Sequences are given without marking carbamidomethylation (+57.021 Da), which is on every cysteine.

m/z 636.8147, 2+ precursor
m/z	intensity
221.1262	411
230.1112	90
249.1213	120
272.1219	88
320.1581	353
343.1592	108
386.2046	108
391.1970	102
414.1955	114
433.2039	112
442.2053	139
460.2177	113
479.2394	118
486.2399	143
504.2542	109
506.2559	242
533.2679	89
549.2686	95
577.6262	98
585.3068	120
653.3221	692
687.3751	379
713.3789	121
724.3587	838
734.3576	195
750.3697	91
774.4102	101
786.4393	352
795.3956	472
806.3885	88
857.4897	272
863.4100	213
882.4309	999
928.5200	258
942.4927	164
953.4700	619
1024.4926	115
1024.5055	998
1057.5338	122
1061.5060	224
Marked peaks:
  506.2559 y4
  653.3221 y5 +F
  724.3587 y6 +A
  795.3956 y7 +A
  882.4309 y8 +S
  953.4700 y9 +A
  1024.5055 y10 +A
  249.1213 b2 +TF
  320.1581 b3 +A
  391.1970 b4 +A
  549.2686 b6 +SA
  433.2039 y8-NH3 2+
  460.2177 b5-H2O
  221.1262 a2
  230.1112 int(AAS)
Best hit: TFAASAAFTETR [0.99]
Calculated monoisotopic mass: 1271.6146 Da | Intensity explained: 61% | Backbone bonds with an ion: 7 of 11 | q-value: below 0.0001 | Order not fixed by the main ion series: T1-F2, T9-R12
Likely also present: AAAEAAVEQLAAR (2+, m/z 635.84): b4 343.1592, b5 414.1955, y6 687.3751, y9 928.5200

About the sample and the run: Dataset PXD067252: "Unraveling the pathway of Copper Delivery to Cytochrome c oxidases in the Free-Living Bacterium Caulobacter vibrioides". The sample was prepared from Caulobacter vibrioides NA1000. Experimental condition: strain: NA1000; material: whole cells. Peptides were produced with trypsin as the protease. Spectra were acquired on timsTOF Pro.